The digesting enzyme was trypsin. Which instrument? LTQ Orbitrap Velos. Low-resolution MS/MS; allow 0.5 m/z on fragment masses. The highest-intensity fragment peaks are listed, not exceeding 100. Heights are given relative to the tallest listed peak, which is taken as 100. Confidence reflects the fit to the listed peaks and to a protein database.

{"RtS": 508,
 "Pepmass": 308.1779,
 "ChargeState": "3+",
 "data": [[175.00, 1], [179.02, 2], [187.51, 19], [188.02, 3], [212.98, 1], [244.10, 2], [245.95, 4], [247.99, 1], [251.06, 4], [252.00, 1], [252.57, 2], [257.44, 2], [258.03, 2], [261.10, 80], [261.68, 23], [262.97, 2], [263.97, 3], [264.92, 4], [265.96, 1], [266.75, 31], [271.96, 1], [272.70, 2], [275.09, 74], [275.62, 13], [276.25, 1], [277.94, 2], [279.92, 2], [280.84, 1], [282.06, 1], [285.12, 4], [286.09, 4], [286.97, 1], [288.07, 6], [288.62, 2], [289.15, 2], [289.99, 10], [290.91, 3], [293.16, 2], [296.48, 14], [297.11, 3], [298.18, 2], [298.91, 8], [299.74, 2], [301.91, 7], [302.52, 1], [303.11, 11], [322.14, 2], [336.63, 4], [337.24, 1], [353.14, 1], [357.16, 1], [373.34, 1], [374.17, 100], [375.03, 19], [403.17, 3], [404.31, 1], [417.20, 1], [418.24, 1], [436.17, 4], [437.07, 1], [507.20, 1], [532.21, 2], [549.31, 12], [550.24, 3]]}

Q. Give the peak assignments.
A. y2 at 303.11, y3 at 374.17, y3++ at 187.51, y6++ at 336.63, b2 at 251.06, b4 at 436.17, b5 at 549.31, b5++ at 275.09, y2-H2O at 285.12, y3 isotope at 375.03, b4 isotope at 437.07, b5 isotope at 550.24

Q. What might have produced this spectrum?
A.
1) LHQGIAQR: secure, 98%